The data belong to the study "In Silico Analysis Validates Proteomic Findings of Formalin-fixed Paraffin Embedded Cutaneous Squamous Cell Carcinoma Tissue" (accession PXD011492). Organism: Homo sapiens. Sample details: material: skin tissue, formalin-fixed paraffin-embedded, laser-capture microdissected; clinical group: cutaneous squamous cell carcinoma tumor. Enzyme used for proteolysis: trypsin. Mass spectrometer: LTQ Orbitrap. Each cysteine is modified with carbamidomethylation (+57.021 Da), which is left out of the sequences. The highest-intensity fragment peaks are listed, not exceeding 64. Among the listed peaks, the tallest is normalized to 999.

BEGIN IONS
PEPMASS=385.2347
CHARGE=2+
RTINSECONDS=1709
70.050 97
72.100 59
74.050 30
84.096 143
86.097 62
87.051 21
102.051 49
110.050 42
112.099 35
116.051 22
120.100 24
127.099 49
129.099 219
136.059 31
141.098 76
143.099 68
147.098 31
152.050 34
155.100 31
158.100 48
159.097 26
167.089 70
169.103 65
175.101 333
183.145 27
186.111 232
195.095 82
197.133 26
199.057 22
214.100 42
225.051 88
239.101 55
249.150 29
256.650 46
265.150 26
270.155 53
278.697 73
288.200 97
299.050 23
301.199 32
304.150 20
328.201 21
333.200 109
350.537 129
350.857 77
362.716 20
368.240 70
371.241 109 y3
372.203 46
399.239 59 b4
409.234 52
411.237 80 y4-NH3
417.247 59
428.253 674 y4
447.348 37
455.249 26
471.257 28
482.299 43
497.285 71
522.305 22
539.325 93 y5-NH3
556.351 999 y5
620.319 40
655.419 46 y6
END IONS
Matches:
1) NVKGPVR - very likely, 95%
Mods: none
Elemental formula: C33H60N12O9
Calculated monoisotopic mass: 768.4606 Da
Precursor mass error: -7.5 ppm
Share of listed intensity explained: 37%
Bonds covered: 4 of 6
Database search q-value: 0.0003
Order not fixed by the main ion series: P5-R7